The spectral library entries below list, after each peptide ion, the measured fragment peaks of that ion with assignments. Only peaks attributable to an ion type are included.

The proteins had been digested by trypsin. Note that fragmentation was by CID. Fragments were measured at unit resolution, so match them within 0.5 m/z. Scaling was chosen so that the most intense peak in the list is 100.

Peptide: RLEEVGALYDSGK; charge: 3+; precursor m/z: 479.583
341.86:12.0 "y6²⁺",
377.25:15.3 "y7²⁺",
378.27:32.2 "b7²⁺",
435.05:78.5 "b8²⁺",
446.27:10.7 "y9-H2O²⁺",
516.31:11.3 "b9²⁺",
528.42:15.5 "b4",
569.30:100.0 "y5",
570.37:16.2 "y5+i",
574.17:10.6 "b10²⁺",
627.36:15.4 "b5",
682.42:34.7 "y6",
684.55:15.0 "b6",
755.50:47.7 "b7",
756.49:11.5 "b7+i",
810.51:10.6 "y8"
Reliability: near certain, 99%

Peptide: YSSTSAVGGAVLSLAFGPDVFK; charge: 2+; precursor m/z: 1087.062
605.41:9.3 "y5",
662.43:59.6 "y6",
663.47:7.7 "y6+i",
809.50:57.0 "y7",
810.50:20.6 "b9",
880.57:50.2 "y8",
881.52:27.3 "b10",
962.60:14.2 "b11-H2O",
980.57:10.9 "b11",
993.64:23.4 "y9",
994.71:13.3 "y9+i",
1180.55:5.2 "b13",
1193.75:68.1 "y11",
1194.74:32.7 "y11+i",
1292.89:45.1 "y12",
1363.91:13.1 "y13",
1364.84:20.0 "b15",
1365.83:6.5 "b15+i",
1420.88:33.8 "y14",
1421.85:13.8 "y14+i",
1477.83:100.0 "y15",
1478.86:55.2 "y15+i",
1511.76:11.7 "b16",
1576.99:27.2 "y16",
1577.96:14.8 "y16+i",
1648.07:8.5 "y17",
1880.00:6.1 "b20"
Reliability: near certain, 99%